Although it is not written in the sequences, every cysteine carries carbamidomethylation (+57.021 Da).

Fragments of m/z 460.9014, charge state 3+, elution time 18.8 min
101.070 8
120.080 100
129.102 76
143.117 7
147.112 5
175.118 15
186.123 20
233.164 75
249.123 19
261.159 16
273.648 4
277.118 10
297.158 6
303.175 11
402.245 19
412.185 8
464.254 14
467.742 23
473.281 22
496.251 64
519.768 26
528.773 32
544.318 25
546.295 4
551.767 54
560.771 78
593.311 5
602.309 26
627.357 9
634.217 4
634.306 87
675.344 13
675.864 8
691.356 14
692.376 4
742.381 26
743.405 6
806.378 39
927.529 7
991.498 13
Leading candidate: LFEGKDM(+15.99)AAVQR (0.99)
Modified residues: oxidation on M7
Molecular formula: C59H97N17O19S
Theoretical neutral mass: 1379.6867 Da
Mass error: -3.2 ppm
Explained intensity: 82%
From protein: Transgelin (TAGLN, Q01995)
What each peak is: Imm-Q = 101.070; Imm-F = 120.080; y1 = 175.118; internal GK = 186.123; a2 = 233.164; internal FE-CO = 249.123; b2 = 261.159; internal FE = 277.118; y2 = 303.175; y3 = 402.245; y9-CH4SO²⁺ = 464.254; y8²⁺ = 467.742; y4 = 473.281; y9²⁺ = 496.251; y10-CH4SO²⁺ = 528.773; y5 = 544.318; y10-H2O²⁺ = 551.767; y10²⁺ = 560.771; y11-CH4SO²⁺ = 602.309; y6-CH4SO = 627.357; y11²⁺ = 634.306; y6 = 691.356; y7-CH4SO = 742.381; y7 = 806.378; y9 = 991.498

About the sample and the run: The sample was obtained from Homo sapiens. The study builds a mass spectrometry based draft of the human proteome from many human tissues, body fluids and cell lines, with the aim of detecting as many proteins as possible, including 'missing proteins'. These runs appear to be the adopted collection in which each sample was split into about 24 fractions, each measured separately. The experiment used HCD for fragmentation.